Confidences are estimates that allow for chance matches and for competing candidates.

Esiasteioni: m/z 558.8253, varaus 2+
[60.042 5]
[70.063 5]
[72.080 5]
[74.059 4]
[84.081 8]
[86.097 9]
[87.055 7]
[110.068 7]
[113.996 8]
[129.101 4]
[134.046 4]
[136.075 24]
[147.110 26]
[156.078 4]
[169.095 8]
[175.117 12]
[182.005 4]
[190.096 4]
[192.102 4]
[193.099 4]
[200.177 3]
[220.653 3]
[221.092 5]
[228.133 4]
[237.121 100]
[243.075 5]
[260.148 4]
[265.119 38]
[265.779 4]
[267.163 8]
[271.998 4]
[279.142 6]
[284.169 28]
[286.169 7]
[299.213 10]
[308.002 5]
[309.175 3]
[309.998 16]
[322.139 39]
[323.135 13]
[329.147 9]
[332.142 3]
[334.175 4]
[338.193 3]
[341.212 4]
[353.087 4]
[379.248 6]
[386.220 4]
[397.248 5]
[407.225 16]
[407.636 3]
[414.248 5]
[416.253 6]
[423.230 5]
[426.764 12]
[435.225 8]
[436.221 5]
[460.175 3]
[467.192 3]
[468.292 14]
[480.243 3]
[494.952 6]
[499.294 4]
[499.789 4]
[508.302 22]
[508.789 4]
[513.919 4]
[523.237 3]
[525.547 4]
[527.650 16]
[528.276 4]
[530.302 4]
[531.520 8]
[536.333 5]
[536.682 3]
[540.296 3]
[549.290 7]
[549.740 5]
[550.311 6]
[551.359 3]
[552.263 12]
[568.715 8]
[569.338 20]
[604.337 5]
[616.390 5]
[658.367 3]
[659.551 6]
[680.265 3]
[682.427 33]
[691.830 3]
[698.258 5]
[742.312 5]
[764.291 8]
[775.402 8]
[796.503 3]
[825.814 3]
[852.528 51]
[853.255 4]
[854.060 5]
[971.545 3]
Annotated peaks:
| m/z | ion |
|---|---|
| 74.059 | a1 |
| 84.081 | imm(K-NH3) |
| 86.097 | imm(L/I) |
| 129.101 | y1-H2O |
| 136.075 | imm(Y) |
| 221.092 | int. YG |
| 237.121 | a2 |
| 265.119 | b2 |
| 284.169 | y2 |
| 322.139 | b3 |
| 334.175 | int. YGI |
| 397.248 | y3 |
| 407.225 | a4 |
| 426.764 | y8++ |
| 435.225 | b4 |
| 468.292 | y4 |
| 499.294 | y9-H2O++ |
| 499.789 | y9-NH3++ |
| 508.302 | y9++ |
| 530.302 | b5-H2O |
| 550.311 | p-NH3++ |
| 569.338 | y5 |
| 682.427 | y6 |
| 852.528 | y8 |
Peptide: TYGILTAIHK (99%)
Mods: none; Theoretical neutral mass: 1115.6339 Da; Precursor mass error: +1.9 ppm; Matched intensity: 52%; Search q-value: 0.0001; Protein: A-type ATP synthase subunit A (atpA, I3R1D1); Observed mass: 1115.636 Da; Stretches of unproven order: H9-K10

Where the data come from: Species: Haloferax mediterranei ATCC 33500. Sample conditions: strain: R-4 (ATCC 33500); material: membrane fraction (detergent micelles); genotype: wild type; treatment: anaerobic with 50 mM nitrate (denitrifying); time: 6 days anaerobic incubation; medium: 20% salt water with 0.5% yeast extract; extract: Triton X-100 solubilised membrane proteins; method: reversed-phase peptide LC, positive ESI QTOF, Auto MS/MS. The peptides come from proteins digested with trypsin. Precursors were fragmented using CID.